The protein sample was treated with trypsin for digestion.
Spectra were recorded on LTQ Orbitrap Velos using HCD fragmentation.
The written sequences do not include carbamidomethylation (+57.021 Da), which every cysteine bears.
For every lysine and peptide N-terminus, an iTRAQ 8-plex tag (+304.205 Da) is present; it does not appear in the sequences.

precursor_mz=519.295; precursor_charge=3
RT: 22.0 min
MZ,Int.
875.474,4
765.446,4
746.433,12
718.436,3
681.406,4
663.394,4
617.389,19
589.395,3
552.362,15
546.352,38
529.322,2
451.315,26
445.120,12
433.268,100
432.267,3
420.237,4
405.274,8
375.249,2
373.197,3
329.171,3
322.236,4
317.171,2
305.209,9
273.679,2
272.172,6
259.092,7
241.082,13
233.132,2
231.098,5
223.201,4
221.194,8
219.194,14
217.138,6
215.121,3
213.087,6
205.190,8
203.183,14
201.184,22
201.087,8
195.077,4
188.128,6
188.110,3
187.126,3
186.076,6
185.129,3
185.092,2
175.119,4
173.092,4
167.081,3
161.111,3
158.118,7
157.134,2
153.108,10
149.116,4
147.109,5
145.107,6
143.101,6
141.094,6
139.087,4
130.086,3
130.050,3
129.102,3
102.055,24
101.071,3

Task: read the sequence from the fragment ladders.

With m/z 519.295 and charge 3+, the precursor has a neutral mass of 1554.863 Da.

Series: y; read from: C-terminus; start: water plus a proton (19.018):
y1 451.315: +432.297 = K(+304.21)
y2 552.362: +101.047 = T
y3 681.406: +129.044 = E
The gap from the last y ion to the whole peptide (MH+) is 874.46, which corresponds to an open gap

b ladder as read from the N-terminus, with a proton (1.007) as the base:
b1 433.268: +432.261 = Q with the terminal +304.21
b2 546.352: +113.084 = L/I
b3 617.389: +71.037 = A
b4 746.433: +129.044 = E
b5 875.474: +129.041 = E
MH+ - H2O - last b ion: 662.39 = an open gap

QLAEEETK is the matched peptide, and its calculated mass is 1554.871 Da. Note that the steps do not separate L from I.

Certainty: 99%
Matched peaks:
101.071  immonium Q
102.055  immonium E
157.134  int. LA-CO
173.092  int. AE-CO
185.129  int. LA
201.087  int. AE
213.087  int. ET-H2O
231.098  int. ET
241.082  int. EE-H2O
259.092  int. EE
305.209  tag ion
405.274  a1+
433.268  b1+
451.315  y1+
529.322  b2-NH3+
546.352  b2+
552.362  y2+
589.395  a3+
617.389  b3+
663.394  y3-H2O+
681.406  y3+
718.436  a4+
746.433  b4+
875.474  b5+